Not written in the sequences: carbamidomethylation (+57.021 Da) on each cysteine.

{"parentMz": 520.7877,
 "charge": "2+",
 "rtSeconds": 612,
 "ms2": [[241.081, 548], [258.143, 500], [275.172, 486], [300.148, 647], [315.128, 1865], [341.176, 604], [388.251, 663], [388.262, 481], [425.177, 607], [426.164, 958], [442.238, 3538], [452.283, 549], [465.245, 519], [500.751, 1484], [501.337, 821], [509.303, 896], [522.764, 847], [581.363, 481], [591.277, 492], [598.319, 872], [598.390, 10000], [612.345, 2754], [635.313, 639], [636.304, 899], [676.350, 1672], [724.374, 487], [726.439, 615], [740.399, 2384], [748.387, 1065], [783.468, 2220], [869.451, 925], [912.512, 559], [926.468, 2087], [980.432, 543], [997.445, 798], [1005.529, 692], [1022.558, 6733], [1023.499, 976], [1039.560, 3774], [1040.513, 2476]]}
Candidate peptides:
1. QEGQPLIQK, 99%
PTMs: none
Chemical formula: C45H77N13O15
Calculated mass: 1039.5662 Da
Error: -5.1 ppm
Share of listed intensity explained: 39%
From protein: Rubrerythrin (Amuc_0865, B2UQG3)
Residues: 31-39
Observed mass: 1039.561 Da
Order taken from the database: Q8-K9
Annotated peaks: 275.17 y2, 388.25 y3, 501.34 y4, 598.39 y5, 726.44 y6, 783.47 y7, 912.51 y8, 315.13 b3, 258.14 y2-NH3, 581.36 y5-NH3, 241.08 b2-NH3, 425.18 b4-H2O, 426.16 b4-NH3, 635.31 b6-H2O, 636.30 b6-NH3, 748.39 b7-H2O, 452.28 int QPLI

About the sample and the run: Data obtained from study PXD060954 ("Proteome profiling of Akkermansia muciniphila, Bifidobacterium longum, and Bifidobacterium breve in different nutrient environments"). Organism(s): Akkermansia muciniphila ATCC BAA-835. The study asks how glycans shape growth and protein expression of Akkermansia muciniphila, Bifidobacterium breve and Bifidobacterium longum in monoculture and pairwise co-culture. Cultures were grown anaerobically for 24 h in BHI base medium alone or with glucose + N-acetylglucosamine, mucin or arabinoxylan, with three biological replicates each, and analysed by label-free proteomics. Sample conditions: strain: ATCC BAA-835; treatment: monoculture; medium: BHI base medium; material: cell pellet; time: 24 h. Digestion of the proteins employed trypsin. What were the spectra measured on? timsTOF Pro.